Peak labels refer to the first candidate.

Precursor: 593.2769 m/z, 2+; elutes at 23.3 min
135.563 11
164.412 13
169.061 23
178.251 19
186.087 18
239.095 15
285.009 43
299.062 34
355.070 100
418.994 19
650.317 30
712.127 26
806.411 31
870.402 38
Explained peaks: 650.317 y5; 870.402 y7 +GY
Sequence: SDLGYEM(+15.99)QVK (prob. 0.60)
Measured neutral mass: 1184.539 Da

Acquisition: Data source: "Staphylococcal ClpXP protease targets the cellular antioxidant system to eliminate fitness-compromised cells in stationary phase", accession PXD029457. Source organism: Staphylococcus aureus. Digestion of the proteins employed trypsin. Instrument: Orbitrap Fusion Lumos.